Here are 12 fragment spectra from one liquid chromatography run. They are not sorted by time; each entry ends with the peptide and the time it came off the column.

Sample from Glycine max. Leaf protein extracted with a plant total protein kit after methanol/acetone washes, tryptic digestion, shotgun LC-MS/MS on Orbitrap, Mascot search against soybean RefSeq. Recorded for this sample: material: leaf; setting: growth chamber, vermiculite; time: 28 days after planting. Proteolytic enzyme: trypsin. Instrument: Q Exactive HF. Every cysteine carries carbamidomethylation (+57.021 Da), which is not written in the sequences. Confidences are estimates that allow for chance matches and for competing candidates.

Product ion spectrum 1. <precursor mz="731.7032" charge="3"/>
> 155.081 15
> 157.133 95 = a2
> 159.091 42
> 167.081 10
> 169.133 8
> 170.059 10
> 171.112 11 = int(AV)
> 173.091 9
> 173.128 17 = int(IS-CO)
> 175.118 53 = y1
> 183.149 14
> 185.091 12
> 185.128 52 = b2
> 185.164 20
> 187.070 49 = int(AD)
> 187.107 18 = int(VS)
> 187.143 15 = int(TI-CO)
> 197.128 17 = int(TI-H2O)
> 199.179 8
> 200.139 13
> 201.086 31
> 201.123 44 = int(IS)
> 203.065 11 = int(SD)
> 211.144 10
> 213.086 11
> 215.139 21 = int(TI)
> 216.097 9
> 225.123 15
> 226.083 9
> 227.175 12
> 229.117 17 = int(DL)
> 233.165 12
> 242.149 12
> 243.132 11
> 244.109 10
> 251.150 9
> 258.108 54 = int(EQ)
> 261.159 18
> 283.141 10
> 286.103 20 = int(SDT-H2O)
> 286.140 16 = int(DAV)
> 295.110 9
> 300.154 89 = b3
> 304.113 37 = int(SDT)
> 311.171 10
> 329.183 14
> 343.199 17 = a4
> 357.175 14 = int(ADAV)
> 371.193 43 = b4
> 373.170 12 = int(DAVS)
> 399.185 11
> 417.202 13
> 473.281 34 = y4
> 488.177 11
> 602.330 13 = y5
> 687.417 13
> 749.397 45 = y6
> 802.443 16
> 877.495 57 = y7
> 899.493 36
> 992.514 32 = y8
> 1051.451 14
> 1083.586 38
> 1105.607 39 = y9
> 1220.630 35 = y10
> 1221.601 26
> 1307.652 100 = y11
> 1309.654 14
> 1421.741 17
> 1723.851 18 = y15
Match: IADAVSDTISDLDKFEQGIR (confident, 99%)
Apparently also in the isolation window: YGKPLSLSQIVENIDDAPSPDASLLQR (4+), giving 687.42 y6 | 802.44 y7 | 899.49 y8 | 1083.59 y10
RT: 122.4 min

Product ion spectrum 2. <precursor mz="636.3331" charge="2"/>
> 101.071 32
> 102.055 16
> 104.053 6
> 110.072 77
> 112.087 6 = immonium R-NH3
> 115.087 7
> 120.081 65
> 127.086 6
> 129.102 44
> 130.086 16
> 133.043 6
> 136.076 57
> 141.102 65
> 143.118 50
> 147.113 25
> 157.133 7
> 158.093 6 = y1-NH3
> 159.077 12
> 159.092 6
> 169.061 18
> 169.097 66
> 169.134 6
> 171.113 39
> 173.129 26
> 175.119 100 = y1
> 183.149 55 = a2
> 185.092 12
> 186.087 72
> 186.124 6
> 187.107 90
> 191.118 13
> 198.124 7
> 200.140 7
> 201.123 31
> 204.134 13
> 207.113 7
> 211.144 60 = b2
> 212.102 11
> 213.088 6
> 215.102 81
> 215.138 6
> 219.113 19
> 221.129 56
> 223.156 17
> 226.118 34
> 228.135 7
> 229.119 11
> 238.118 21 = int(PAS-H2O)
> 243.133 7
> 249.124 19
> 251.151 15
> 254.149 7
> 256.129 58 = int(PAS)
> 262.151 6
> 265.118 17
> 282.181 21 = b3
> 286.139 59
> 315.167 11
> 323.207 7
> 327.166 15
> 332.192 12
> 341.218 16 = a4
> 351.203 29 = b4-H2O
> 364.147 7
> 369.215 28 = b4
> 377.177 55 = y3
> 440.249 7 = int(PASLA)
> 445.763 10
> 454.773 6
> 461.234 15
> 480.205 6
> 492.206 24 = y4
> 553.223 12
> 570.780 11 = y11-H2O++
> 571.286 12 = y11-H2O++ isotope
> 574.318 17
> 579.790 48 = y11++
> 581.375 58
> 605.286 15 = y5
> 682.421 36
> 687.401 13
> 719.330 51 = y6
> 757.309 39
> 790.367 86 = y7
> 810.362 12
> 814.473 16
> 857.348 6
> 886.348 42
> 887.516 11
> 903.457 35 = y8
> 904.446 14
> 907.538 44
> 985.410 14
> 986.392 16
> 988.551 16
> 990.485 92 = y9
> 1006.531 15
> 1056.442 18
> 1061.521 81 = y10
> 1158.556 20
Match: LPASLANLDSDR (confident, 99%)
RT: 83.2 min

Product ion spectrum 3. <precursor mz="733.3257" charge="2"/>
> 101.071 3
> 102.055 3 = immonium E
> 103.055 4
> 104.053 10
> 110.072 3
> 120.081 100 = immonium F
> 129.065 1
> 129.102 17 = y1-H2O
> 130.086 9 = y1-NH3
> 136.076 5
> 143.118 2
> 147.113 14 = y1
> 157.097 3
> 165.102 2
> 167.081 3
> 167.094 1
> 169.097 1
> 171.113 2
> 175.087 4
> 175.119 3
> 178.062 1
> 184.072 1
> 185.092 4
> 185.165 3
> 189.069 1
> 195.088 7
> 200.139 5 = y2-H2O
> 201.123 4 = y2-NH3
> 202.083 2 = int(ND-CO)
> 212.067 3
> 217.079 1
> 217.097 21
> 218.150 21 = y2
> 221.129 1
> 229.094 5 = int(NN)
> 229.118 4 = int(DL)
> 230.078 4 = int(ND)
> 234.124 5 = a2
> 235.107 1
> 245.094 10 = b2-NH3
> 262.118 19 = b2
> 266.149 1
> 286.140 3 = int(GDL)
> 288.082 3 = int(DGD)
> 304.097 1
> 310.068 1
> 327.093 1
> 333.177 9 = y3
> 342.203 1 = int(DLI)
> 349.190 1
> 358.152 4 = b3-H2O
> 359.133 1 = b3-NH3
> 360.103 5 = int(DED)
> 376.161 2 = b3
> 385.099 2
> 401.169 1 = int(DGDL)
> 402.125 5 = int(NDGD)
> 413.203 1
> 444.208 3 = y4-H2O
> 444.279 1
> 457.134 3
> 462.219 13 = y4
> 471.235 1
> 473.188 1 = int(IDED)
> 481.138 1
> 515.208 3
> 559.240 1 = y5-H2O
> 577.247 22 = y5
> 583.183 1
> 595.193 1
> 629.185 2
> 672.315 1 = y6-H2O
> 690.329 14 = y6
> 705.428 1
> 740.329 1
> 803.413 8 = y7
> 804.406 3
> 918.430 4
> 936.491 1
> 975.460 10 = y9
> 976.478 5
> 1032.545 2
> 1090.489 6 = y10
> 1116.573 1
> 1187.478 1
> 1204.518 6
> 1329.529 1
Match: FNNDGDLIDEDAK (confident, 99%)
RT: 68.7 min

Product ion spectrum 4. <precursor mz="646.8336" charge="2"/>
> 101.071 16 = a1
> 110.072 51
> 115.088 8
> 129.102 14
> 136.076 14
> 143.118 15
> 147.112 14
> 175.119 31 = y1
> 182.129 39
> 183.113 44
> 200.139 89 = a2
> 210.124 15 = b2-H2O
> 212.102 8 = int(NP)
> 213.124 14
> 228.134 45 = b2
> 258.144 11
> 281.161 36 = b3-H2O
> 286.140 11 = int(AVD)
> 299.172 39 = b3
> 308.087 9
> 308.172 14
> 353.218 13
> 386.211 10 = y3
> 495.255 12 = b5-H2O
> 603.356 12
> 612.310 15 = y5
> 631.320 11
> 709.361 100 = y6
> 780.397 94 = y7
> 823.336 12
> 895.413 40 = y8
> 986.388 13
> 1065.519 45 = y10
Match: QVAVDAPPENPR (confident, 99%)
RT: 51.9 min

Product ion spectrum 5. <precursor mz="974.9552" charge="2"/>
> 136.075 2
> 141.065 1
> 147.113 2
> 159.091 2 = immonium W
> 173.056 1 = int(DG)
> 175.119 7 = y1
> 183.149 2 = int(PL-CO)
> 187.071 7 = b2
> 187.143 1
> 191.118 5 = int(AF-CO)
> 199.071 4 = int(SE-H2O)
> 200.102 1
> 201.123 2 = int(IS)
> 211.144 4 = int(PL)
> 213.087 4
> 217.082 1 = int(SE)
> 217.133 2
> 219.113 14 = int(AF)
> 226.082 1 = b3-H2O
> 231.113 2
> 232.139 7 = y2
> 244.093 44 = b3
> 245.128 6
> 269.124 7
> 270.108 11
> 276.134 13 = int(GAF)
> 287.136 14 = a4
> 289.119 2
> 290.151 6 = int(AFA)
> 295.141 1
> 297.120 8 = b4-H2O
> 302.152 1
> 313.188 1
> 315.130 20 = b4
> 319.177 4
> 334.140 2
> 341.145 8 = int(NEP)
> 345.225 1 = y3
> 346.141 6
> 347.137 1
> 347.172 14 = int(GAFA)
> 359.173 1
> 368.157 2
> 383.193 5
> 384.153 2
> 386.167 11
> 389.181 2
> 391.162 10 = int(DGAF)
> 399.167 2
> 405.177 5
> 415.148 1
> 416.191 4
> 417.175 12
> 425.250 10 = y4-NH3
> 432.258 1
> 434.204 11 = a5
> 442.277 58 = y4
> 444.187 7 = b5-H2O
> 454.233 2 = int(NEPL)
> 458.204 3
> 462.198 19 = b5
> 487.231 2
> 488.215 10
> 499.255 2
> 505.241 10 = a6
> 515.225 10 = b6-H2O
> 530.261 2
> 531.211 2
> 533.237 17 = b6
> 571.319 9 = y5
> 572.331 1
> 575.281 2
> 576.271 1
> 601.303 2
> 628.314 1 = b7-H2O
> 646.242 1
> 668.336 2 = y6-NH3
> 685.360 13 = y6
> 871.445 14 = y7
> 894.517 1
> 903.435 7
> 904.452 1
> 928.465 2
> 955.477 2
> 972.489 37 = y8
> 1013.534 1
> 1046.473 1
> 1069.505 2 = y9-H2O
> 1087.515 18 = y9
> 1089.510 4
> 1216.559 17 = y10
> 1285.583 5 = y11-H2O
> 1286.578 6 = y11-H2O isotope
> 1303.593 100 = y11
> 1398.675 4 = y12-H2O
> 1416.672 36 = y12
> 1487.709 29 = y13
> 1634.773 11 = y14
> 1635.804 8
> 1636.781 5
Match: ADGAFAISEDTWNEPLGR (confident, 99%)
RT: 105.6 min

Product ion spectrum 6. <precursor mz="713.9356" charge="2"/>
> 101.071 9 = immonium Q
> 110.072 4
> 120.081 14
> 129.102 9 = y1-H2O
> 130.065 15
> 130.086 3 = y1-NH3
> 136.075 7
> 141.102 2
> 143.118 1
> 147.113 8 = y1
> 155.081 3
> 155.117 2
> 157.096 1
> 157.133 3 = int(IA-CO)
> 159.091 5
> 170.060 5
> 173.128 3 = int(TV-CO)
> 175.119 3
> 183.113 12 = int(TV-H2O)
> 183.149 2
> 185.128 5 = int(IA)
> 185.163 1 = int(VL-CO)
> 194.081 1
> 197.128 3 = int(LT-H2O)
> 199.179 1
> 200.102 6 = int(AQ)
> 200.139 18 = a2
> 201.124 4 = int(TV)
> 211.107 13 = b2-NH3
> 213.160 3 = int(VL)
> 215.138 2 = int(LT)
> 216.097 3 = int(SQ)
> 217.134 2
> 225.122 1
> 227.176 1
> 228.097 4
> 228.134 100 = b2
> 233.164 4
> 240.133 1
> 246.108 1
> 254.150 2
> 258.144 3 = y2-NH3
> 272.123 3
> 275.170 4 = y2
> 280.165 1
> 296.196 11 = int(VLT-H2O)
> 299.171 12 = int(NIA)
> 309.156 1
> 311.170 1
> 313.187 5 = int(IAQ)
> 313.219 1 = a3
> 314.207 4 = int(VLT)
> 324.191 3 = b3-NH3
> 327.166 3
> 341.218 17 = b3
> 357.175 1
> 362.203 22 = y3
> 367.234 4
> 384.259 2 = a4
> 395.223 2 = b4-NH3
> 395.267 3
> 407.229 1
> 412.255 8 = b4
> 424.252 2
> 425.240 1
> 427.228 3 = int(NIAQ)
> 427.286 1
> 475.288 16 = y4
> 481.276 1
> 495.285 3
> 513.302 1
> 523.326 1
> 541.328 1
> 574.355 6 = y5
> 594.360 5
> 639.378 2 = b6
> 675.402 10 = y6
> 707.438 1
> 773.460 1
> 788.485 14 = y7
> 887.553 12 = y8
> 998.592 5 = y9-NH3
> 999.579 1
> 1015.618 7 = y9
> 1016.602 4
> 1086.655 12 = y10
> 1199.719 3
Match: LNIAQVLTVISQK (confident, 99%)
RT: 130.5 min

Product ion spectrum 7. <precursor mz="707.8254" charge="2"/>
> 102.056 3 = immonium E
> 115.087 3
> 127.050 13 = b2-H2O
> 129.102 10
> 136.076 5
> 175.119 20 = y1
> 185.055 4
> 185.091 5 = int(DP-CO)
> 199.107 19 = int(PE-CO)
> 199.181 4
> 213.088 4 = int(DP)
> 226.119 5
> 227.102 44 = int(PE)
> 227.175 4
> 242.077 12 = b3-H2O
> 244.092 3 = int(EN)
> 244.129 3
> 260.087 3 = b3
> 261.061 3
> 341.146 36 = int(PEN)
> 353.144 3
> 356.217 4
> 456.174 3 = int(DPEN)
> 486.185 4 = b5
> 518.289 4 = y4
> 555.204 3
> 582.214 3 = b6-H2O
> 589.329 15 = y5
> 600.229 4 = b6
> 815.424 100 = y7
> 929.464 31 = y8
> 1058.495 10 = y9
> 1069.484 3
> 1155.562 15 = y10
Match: GSDPENPEATIER (confident, 99%)
RT: 57.9 min

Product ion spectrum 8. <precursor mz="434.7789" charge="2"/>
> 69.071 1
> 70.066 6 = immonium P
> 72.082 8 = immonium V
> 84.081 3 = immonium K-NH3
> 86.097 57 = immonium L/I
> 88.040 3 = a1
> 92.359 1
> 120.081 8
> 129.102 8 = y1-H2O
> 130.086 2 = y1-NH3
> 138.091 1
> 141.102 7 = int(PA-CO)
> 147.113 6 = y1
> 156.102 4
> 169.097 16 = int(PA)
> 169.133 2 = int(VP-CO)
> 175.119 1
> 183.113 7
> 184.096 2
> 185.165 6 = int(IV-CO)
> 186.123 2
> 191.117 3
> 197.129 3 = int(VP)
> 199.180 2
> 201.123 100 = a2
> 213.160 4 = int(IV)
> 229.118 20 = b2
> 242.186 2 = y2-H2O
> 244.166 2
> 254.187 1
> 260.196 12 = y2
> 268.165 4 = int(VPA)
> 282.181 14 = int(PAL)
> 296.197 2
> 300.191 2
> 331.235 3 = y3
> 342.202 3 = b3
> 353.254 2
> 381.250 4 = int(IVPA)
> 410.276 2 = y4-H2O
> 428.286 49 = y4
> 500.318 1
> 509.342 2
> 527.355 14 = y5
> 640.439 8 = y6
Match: DLIVPALK (confident, 99%)
RT: 90.0 min

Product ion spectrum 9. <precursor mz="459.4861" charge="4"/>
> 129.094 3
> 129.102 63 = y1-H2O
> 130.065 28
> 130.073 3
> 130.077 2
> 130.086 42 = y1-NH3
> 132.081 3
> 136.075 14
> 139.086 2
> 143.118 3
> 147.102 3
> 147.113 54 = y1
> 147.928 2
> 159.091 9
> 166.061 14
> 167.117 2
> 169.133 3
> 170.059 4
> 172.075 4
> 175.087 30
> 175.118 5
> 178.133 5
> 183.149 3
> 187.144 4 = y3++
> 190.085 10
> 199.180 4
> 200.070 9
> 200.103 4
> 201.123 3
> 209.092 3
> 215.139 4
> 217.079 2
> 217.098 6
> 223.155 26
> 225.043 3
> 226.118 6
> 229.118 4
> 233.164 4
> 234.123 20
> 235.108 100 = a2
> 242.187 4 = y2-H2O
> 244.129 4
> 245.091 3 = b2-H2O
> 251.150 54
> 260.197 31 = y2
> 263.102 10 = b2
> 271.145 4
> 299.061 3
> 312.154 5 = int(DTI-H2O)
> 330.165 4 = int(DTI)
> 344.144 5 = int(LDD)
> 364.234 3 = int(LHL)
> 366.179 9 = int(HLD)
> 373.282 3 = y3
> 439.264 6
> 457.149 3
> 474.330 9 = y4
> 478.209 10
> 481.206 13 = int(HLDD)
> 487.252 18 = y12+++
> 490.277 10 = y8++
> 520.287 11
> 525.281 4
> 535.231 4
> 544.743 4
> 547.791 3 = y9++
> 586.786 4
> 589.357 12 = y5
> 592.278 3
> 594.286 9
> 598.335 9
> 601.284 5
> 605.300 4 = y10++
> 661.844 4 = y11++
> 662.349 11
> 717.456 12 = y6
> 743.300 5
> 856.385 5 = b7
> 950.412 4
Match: DFLHLDDFDKDTILK (confident, 99%)
RT: 111.4 min

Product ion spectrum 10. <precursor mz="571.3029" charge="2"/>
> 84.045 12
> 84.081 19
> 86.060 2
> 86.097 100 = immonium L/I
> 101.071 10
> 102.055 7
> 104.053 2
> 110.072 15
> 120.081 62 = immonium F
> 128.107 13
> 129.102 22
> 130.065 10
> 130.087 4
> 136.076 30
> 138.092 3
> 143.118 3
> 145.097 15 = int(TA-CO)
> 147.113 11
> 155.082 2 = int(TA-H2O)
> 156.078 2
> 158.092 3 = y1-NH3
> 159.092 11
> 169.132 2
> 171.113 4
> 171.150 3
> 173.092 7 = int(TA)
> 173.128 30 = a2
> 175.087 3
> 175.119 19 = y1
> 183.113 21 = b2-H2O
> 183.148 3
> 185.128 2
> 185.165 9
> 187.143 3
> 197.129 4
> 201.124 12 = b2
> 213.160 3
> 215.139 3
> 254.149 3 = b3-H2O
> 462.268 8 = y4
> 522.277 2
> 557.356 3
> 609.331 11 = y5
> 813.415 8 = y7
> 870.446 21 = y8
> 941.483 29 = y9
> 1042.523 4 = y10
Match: VTAGGFFSSLR (confident, 99%)
RT: 102.4 min

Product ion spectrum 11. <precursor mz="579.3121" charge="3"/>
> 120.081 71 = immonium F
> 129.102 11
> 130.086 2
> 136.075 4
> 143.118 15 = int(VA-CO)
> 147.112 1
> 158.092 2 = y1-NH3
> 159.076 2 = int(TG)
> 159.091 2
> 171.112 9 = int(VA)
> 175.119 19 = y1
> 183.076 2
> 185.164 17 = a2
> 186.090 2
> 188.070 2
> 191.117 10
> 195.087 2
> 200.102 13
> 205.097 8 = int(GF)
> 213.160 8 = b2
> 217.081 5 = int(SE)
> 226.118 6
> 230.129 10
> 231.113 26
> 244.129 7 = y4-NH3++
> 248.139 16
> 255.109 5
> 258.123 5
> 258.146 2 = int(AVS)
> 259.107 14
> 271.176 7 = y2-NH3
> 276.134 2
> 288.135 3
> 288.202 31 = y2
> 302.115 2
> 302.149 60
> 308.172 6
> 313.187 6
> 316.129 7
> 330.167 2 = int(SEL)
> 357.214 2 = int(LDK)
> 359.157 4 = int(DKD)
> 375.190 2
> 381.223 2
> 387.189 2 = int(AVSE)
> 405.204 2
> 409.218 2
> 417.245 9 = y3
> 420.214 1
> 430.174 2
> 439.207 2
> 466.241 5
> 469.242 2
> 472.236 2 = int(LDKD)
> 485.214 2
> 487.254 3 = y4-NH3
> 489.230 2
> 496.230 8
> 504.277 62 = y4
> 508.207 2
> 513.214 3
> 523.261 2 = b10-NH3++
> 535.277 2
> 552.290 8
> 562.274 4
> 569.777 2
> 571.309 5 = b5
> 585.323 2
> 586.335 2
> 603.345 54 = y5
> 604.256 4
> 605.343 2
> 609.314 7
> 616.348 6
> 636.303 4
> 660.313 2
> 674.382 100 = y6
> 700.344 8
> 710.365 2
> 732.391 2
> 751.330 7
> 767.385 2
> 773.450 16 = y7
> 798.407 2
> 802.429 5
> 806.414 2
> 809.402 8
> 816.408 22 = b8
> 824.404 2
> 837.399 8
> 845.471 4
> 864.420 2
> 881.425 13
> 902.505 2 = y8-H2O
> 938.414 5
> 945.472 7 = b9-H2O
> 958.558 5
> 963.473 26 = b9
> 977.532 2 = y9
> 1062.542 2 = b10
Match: VLDKDSTGFVAVSELR (confident, 99%)
RT: 91.4 min

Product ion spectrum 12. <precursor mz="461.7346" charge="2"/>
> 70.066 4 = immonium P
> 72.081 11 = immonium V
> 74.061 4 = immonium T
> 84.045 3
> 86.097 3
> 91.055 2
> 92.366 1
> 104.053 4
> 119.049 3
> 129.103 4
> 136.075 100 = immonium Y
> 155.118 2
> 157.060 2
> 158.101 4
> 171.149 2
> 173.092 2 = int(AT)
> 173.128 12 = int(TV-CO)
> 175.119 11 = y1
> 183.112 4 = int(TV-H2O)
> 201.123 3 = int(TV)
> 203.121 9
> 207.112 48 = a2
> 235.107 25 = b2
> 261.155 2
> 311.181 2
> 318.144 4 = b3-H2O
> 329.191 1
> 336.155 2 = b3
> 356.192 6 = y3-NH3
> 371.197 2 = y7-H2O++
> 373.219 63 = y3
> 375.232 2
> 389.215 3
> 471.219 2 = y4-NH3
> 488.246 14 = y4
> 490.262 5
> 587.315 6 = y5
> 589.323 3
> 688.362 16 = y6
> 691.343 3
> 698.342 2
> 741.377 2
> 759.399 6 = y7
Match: YATVDPTR (confident, 99%)
RT: 43.6 min